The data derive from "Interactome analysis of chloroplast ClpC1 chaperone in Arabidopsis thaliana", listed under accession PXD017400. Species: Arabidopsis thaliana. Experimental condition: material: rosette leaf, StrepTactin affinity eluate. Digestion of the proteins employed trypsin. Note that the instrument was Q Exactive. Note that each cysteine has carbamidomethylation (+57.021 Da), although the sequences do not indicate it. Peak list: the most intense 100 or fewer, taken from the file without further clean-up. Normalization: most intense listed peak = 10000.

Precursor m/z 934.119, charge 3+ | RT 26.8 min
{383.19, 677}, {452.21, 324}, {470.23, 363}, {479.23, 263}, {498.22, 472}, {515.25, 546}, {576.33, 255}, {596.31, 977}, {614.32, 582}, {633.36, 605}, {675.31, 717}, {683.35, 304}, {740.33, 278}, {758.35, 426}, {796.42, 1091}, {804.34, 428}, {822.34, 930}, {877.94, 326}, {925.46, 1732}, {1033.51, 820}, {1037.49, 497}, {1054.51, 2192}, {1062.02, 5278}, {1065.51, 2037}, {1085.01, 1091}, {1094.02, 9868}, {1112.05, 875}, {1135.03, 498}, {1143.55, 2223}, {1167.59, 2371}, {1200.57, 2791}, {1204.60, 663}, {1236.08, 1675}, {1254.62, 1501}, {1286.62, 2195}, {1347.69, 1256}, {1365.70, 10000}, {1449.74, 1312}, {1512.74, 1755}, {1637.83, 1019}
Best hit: EVTANVGGGSSSNKM[+15.9949]PTLEEYGTNLTK
P(correct): 99%
Molecular formula: C116H190N32O46S
Calculated monoisotopic mass: 2799.3233 Da
Intensity explained: 89%
Backbone bonds with an ion: 15 of 26
Source protein: Chaperone protein ClpC1, chloroplastic (CLPC1, Q9FI56)
Position in protein: 240-266
Protein's organism: Arabidopsis thaliana
Termini: one end was not made by the enzyme
Marked peaks:
  383.19 b4-H2O
  498.22 b5-NH3
  515.25 b5
  576.33 y5
  596.31 b6-H2O
  614.32 b6
  633.36 y6
  683.35 y12++
  758.35 b16-NH3++
  796.42 y7
  877.94 y15++
  925.46 y8
  1033.51 y20-CH4SO++
  1037.49 y9-NH3
  1054.51 y9
  1062.02 y21-CH4SO++
  1065.51 y20++
  1085.01 y21-H2O++
  1094.02 y21++
  1135.03 y22-NH3++
  1143.55 y22++
  1167.59 y10
  1200.57 y23++
  1236.08 y24++
  1254.62 y25-CH4SO++
  1286.62 y25++
  1347.69 y12-H2O
  1365.70 y12
  1512.74 y13